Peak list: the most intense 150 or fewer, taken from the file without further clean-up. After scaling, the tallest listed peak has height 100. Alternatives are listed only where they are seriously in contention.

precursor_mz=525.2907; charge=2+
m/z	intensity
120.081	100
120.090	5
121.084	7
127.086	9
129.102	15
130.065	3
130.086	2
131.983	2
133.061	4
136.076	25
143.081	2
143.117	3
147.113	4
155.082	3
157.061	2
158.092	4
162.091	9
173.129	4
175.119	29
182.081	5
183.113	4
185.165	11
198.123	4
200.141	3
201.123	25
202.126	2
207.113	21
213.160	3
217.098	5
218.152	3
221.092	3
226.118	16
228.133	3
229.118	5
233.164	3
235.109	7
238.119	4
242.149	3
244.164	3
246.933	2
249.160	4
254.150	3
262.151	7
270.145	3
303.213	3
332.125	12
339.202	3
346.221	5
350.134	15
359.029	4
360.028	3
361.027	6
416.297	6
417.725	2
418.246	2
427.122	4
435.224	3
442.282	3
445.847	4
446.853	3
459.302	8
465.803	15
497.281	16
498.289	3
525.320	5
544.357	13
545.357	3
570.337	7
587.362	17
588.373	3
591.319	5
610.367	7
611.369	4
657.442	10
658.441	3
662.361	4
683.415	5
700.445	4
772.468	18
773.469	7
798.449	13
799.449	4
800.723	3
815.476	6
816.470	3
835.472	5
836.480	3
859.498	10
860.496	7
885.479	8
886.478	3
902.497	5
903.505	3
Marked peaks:
- y1, 175.12
- y2, 346.22
- y3, 459.30
- y4, 587.36
- y5, 700.45
- y6, 815.48
- y7, 902.50
- b2, 235.11
- b3, 350.13
- y1-NH3, 158.09
- y3-NH3, 442.28
- y4-NH3, 570.34
- y5-NH3, 683.42
- y6-NH3, 798.45
- y7-NH3, 885.48
- b2-H2O, 217.10
- b3-H2O, 332.13
- a2, 207.11
- int. DI-CO, 201.12
- int. DI, 229.12
- int. IQ, 242.15
- imm. F, 120.08
- imm. F isotope, 121.08
- int. DI-CO isotope, 202.13
- y6-NH3 isotope, 799.45
- y7-NH3 isotope, 886.48
- y7 isotope, 903.51
Top hit: FSDIQLK[+43.0058]R
How sure: high, 90%
Modifications: carbamylation on K7
Chemical formula: C46H76N14O14
Monoisotopic mass: 1048.5665 Da
Share of listed intensity explained: 47%
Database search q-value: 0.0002
Protein: C-1-tetrahydrofolate synthase, cytoplasmic (PTSG_09498, F2UL65)
Location: 481-488
Protein's organism: Salpingoeca rosetta
Observed mass: 1048.567 Da
Stretches of unproven order: none

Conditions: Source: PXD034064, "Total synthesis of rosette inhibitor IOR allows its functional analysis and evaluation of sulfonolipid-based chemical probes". The study examines the function and protein binding partners of the bacterial sulfonolipid IOR-1A, an inhibitor of rosette formation in the choanoflagellate Salpingoeca rosetta. Synthetic photoaffinity IOR probes were applied to live cells or lysates of S. rosetta and of the bacteria Algoriphagus machipongonensis and Echinicola pacifica. After UV crosslinking, probe-bound proteins were enriched and identified by chemical proteomics. The protease here was trypsin.